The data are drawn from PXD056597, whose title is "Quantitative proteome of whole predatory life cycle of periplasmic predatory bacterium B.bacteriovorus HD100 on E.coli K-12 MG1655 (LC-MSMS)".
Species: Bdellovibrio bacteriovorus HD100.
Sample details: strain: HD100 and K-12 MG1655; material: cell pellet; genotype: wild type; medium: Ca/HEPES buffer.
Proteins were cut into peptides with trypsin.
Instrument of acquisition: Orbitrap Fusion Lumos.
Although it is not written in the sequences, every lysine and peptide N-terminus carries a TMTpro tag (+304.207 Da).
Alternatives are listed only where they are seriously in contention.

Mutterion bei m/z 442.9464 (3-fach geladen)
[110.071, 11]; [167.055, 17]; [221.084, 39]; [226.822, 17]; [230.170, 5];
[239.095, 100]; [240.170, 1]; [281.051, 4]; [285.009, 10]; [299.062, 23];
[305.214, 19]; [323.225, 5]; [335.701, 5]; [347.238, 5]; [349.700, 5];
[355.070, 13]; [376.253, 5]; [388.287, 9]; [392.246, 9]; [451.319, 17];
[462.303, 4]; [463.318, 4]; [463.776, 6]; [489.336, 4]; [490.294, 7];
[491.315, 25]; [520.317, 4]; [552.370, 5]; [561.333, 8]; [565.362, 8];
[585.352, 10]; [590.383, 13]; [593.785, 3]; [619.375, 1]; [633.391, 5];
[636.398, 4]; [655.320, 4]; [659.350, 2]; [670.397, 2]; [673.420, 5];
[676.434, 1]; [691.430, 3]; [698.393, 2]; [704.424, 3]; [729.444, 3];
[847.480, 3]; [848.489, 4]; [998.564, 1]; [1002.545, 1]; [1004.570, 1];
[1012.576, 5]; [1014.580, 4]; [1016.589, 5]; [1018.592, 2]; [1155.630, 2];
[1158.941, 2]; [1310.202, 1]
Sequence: SVVTANK, firm
Modified residues: only the fixed ones | Chemical formula: C46[13C]14H105N11[15N]4O17 | Calculated mass: 1325.8164 Da | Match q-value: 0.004 | Protein: Cytochrome c domain-containing protein (Bd2529, Q6MK81) | Organism: Bdellovibrio bacteriovorus | Measured neutral mass: 1325.817 Da
Peak labels:
[110.071, 11] ?; [167.055, 17] ?; [221.084, 39] ?; [226.822, 17] ?; [230.170, 5] ?;
[239.095, 100] ?; [240.170, 1] ?; [281.051, 4] ?; [285.009, 10] ?; [299.062, 23] ?;
[305.214, 19] cleaved tag; [323.225, 5] ?; [335.701, 5] ?; [347.238, 5] ?; [349.700, 5] ?;
[355.070, 13] ?; [376.253, 5] ?; [388.287, 9] ?; [392.246, 9] b1; [451.319, 17] y1;
[462.303, 4] ?; [463.318, 4] a2; [463.776, 6] ?; [489.336, 4] ?; [490.294, 7] ?;
[491.315, 25] b2; [520.317, 4] ?; [552.370, 5] ?; [561.333, 8] ?; [565.362, 8] y2;
[585.352, 10] ?; [590.383, 13] b3; [593.785, 3] ?; [619.375, 1] y3-NH3; [633.391, 5] ?;
[636.398, 4] y3; [655.320, 4] ?; [659.350, 2] ?; [670.397, 2] ?; [673.420, 5] b4-H2O;
[676.434, 1] ?; [691.430, 3] b4; [698.393, 2] ?; [704.424, 3] ?; [729.444, 3] ?;
[847.480, 3] ?; [848.489, 4] ?; [998.564, 1] ?; [1002.545, 1] ?; [1004.570, 1] ?;
[1012.576, 5] ?; [1014.580, 4] ?; [1016.589, 5] ?; [1018.592, 2] ?; [1155.630, 2] ?;
[1158.941, 2] ?; [1310.202, 1] ?